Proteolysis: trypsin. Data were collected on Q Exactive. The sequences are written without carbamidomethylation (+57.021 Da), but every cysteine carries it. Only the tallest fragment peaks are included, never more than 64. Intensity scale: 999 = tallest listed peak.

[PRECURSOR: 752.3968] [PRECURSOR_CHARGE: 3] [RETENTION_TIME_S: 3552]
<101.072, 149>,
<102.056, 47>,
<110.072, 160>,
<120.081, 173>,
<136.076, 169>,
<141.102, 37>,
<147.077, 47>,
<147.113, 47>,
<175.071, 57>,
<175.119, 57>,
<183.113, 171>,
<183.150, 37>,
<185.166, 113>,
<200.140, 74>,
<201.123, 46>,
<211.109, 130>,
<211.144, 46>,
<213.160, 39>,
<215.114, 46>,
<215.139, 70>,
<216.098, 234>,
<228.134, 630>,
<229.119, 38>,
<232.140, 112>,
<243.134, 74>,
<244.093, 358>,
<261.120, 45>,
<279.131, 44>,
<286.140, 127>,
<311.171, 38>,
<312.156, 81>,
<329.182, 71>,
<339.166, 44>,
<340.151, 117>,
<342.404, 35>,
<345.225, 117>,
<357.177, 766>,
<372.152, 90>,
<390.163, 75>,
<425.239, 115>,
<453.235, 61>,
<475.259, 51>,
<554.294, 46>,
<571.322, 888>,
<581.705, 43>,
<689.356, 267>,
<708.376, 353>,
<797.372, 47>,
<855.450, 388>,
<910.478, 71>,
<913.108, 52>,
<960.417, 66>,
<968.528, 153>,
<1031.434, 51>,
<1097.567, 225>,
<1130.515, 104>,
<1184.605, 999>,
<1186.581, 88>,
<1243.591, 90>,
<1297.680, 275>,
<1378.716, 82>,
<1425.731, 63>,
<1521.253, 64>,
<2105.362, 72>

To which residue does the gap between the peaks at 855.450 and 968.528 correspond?
The difference is 113.078, which corresponds to leucine or isoleucine (L/I), residue mass 113.084.

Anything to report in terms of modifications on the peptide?
No, nothing to report.

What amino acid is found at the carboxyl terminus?
R, that is, arginine.

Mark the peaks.
175.119 (y1 +R), 232.140 (y2 +G), 345.225 (y3 +I), 571.322 (y5 +PE), 708.376 (y6 +H), 855.450 (y7 +F), 968.528 (y8 +I), 1097.567 (y9 +E), 1184.605 (y10 +S), 1297.680 (y11 +I), 1425.731 (y12 +Q), 228.134 (b2 +LN), 357.177 (b3 +E), 215.114 (y2-NH3), 554.294 (y5-NH3), 211.109 (b2-NH3), 339.166 (b3-H2O), 340.151 (b3-NH3), 453.235 (b4-NH3), 200.140 (a2), 329.182 (a3), 147.077 (SS-CO internal), 175.071 (SS internal), 183.113 (IS-H2O internal), 185.166 (LV-CO internal), 201.123 (IS internal), 213.160 (LV internal), 215.139 (EL-CO internal), 216.098 (SQ internal), 243.134 (EL internal), 244.093 (NE internal), 390.163 (SSSQ internal), 101.072 (imm. Q), 102.056 (imm. E), 110.072 (imm. H), 120.081 (imm. F)

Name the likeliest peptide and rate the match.
#1 LNELVSSSQISEIFHPEIGR (confident)

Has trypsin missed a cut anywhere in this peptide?
Missed sites: 0.

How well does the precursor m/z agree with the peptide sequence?
The error is +4.1 ppm, given a calculated m/z of 752.3937.